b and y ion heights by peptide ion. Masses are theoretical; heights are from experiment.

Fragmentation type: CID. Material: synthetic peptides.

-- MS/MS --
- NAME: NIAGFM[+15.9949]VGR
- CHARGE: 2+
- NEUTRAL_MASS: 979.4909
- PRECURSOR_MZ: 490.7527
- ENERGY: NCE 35
peak_mz	RelativeIntensity (%)	label
175.119	3	y1
228.134	29	b2
232.140	4	y2
299.171	14	b3
331.209	3	y3
356.193	4	b4
377.189	6	y7(2+)
433.731	4	y8(2+)
478.244	11	y4
503.261	3	b5
625.313	8	y5
650.297	3	b6
682.334	37	y6
749.365	3	b7
753.371	100	y7
806.387	2	b8

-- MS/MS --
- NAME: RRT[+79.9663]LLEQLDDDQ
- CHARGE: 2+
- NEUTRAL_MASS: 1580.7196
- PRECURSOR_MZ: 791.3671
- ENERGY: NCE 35
peak_mz	RelativeIntensity (%)	label
262.103	2	y2
313.210	5	b2
377.130	2	y3
425.221	1	b6(2+)
489.250	5	b7(2+)
492.157	4	y4
494.224	3	b3
545.792	7	b8(2+)
603.306	39	b9(2+)
605.241	7	y5
607.308	9	b4
660.819	38	b10(2+)
713.317	1	y11(2+)
718.332	100	b11(2+)
720.392	27	b5
733.300	24	y6
849.434	23	b6
862.342	6	y7
975.427	4	y8
977.493	9	b7
1088.511	8	y9
1090.577	7	b8
1205.604	4	b9
1320.631	2	b10
1435.658	1	b11

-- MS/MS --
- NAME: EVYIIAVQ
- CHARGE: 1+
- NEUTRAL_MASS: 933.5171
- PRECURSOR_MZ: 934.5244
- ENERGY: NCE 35
peak_mz	RelativeIntensity (%)	label
392.182	2	b3
430.266	3	y4
505.266	7	b4
618.350	13	b5
689.387	50	b6
706.413	3	y6
788.455	100	b7

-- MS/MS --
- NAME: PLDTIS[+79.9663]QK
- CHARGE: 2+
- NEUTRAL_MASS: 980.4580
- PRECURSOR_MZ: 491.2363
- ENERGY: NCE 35
peak_mz	RelativeIntensity (%)	label
211.144	1	b2
326.171	2	b3
427.219	1	b4
442.170	100	y3
771.328	3	y6

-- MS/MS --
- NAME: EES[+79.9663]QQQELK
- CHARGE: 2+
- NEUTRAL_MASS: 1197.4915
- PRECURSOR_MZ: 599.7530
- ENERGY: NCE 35
peak_mz	RelativeIntensity (%)	label
259.092	8	b2
260.197	94	y2
387.211	5	y6(2+)
389.239	91	y3
426.091	4	b3
470.710	26	y7(2+)
517.298	100	y4
535.232	17	y8(2+)
554.149	15	b4
645.357	57	y5
682.208	5	b5
773.415	9	y6
810.267	2	b6
939.309	10	b7
940.414	25	y7
1052.393	9	b8
1069.456	3	y8

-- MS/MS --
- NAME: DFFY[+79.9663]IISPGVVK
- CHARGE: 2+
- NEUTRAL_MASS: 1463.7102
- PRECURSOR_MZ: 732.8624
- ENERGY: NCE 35
peak_mz	RelativeIntensity (%)	label
246.181	4	y2
263.103	3	b2
402.271	1	y4
410.171	5	b3
499.324	100	y5
528.280	1	y9(2+)
586.356	98	y6
601.815	60	y10(2+)
653.201	25	b4
675.349	4	y11(2+)
699.440	22	y7
766.285	29	b5
812.524	18	y8
879.369	76	b6
966.401	60	b7
1055.554	26	y9
1120.475	1	b9
1202.622	7	y10
1219.543	15	b10
1318.612	10	b11

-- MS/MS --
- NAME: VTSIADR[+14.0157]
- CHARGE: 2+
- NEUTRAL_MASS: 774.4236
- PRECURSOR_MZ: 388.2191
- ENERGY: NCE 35
peak_mz	RelativeIntensity (%)	label
189.135	7	y1
201.123	42	b2
288.155	6	b3
304.162	5	y2
338.685	3	y6(2+)
375.199	22	y3
401.239	3	b4
472.277	2	b5
488.283	14	y4
575.315	100	y5
587.304	2	b6
676.362	6	y6

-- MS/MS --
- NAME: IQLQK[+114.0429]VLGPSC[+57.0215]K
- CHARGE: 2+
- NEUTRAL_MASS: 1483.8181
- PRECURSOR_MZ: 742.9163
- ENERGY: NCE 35
peak_mz	RelativeIntensity (%)	label
242.150	10	b2
307.143	5	y2
355.234	5	b3
394.175	2	y3
469.295	5	b7(2+)
483.293	15	b4
491.228	36	y4
497.806	3	b8(2+)
501.774	4	y8(2+)
548.250	100	y5
565.803	8	y9(2+)
622.345	52	y10(2+)
661.334	53	y6
669.864	20	b11(2+)
686.374	23	y11(2+)
725.430	91	b5
760.402	26	y7
824.499	21	b6
937.583	60	b7
994.604	23	b8
1002.540	24	y8
1091.657	2	b9
1130.599	15	y9
1178.689	3	b10
1243.683	31	y10
1338.720	25	b11

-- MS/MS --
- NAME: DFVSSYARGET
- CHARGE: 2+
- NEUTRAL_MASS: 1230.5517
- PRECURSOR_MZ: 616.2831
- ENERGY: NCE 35
peak_mz	RelativeIntensity (%)	label
263.103	30	b2
306.130	4	y3
362.171	31	b3
435.701	2	y8(2+)
449.203	11	b4
462.231	14	y4
463.722	4	b8(2+)
485.235	17	y9(2+)
492.233	2	b9(2+)
533.268	29	y5
536.235	4	b5
556.754	100	b10(2+)
558.770	24	y10(2+)
696.331	19	y6
699.298	9	b6
770.336	12	b7
783.363	20	y7
870.395	71	y8
926.437	29	b8
969.464	17	y9
983.458	3	b9
1112.501	31	b10

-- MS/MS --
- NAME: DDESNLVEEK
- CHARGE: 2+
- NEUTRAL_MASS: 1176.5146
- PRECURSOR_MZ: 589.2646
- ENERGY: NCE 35
peak_mz	RelativeIntensity (%)	label
231.061	26	b2
276.155	21	y2
360.104	25	b3
405.198	100	y3
409.716	1	y7(2+)
447.136	15	b4
474.238	23	y8(2+)
504.266	84	y4
531.751	8	y9(2+)
561.179	36	b5
617.350	29	y5
674.263	41	b6
731.393	34	y6
773.331	49	b7
818.425	78	y7
902.374	24	b8
947.468	38	y8
1031.416	17	b9

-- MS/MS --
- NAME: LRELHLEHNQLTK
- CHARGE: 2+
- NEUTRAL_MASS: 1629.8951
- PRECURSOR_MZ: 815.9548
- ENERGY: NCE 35
peak_mz	RelativeIntensity (%)	label
248.160	2	y2
270.192	3	b2
361.245	6	y3
399.235	6	b3
489.303	5	y4
512.319	10	b4
514.785	4	b8(2+)
560.299	1	y9(2+)
571.807	14	b9(2+)
603.346	15	y5
616.841	1	y10(2+)
635.836	100	b10(2+)
649.378	27	b5
692.378	88	b11(2+)
740.405	39	y6
742.902	31	b12(2+)
759.413	4	y12(2+)
762.462	39	b6
869.448	23	y7
891.505	65	b7
982.532	15	y8
1028.564	31	b8
1119.591	10	y9
1142.607	19	b9
1232.675	5	y10
1270.665	14	b10
1361.717	5	y11
1383.749	8	b11

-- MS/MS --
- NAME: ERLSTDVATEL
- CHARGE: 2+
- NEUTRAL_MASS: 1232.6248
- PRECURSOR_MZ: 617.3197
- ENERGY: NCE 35
peak_mz	RelativeIntensity (%)	label
261.145	21	y2
286.151	6	b2
362.192	34	y3
399.235	8	b3
401.209	6	b7(2+)
433.229	43	y4
436.727	9	b8(2+)
486.267	28	b4
487.251	30	b9(2+)
532.298	15	y5
551.772	100	b10(2+)
552.798	57	y10(2+)
587.315	23	b5
647.325	13	y6
702.342	23	b6
748.372	6	y7
801.410	100	b7
835.404	4	y8
872.447	94	b8
948.488	6	y9
973.495	91	b9
1102.537	21	b10

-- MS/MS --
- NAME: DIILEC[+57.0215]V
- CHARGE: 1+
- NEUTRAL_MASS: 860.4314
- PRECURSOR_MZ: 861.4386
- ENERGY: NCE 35
peak_mz	RelativeIntensity (%)	label
278.117	8	y2
342.202	22	b3
407.159	20	y3
455.286	21	b4
520.244	34	y4
584.329	86	b5
633.328	31	y5
744.360	100	b6
746.412	1	y6